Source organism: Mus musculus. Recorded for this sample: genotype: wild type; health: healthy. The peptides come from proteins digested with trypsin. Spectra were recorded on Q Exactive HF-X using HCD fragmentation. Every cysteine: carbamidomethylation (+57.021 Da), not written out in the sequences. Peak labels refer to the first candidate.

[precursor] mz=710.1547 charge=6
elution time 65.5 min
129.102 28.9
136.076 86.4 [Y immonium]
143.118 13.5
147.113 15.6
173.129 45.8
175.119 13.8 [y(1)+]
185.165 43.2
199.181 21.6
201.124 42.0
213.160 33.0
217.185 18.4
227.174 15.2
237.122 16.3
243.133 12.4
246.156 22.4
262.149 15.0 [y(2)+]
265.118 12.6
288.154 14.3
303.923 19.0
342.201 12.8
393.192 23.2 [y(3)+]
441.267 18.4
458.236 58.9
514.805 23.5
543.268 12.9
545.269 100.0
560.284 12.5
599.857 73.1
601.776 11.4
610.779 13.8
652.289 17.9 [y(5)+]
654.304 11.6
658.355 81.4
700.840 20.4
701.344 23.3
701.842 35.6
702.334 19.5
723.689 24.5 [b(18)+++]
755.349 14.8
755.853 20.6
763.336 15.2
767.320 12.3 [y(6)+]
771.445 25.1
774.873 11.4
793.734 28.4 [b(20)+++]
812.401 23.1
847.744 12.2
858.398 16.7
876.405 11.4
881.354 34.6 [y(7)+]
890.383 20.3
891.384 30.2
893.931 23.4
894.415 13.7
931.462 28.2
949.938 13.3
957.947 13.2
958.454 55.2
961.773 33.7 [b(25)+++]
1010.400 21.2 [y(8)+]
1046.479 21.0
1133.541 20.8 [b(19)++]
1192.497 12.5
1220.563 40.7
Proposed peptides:
- TRHPEMLLRPENCPAQHTPICGDDGVTYENDCVMSR: good
Chemical formula: C174H275N55O60S5 | Monoisotopic mass: 4254.8762 Da | Precursor error: +2.0 ppm | Matched intensity: 20% | Bonds covered: 11 of 35 | Protein match: Agrin (Agrn, A2ASQ1) | Residues: 232-267 | Precursor neutral mass: 4254.885 Da
Likely co-fragmented peptide: SLSSDCILSPDAR [z=2] - b(2)+ 201.124, y(2)+ 246.156, b(3)+ 288.154, y(4)+ 458.236, y(5)+ 545.269, y(6)+ 658.355, y(8)+ 931.462, y(11)+ 1220.563